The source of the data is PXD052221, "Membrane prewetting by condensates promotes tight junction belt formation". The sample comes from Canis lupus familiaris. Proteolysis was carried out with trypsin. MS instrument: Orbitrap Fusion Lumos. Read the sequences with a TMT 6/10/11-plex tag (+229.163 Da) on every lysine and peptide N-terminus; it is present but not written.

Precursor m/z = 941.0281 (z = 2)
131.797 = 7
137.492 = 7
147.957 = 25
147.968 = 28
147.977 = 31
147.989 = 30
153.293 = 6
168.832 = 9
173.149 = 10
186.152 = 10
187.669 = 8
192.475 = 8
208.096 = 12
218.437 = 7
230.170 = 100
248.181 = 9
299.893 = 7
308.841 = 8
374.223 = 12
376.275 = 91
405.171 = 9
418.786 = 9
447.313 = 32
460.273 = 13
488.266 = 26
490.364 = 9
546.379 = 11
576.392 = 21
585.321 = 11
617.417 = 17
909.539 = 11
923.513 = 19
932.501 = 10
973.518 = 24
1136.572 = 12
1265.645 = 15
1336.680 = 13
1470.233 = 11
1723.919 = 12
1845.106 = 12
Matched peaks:
- y(1), 376.275
- y(2), 447.313
- y(3), 546.379
- y(4), 617.417
- b(2), 374.223
- b(3), 488.266
- b(4), 585.321
- b(8), 973.518
- b(9), 1136.572
- a(3), 460.273
- cleaved tag, 230.170
Call: GSNPTSSLYQAVAK [99%]
Monoisotopic mass: 1880.0409 Da
Precursor mass error: +0.4 ppm
Intensity explained: 48%
Protein: Ubiquinol-cytochrome c reductase core protein 2 (UQCRC2, A0A8I3MKE8)
Position in protein: 302-315
Protein's organism: Canis lupus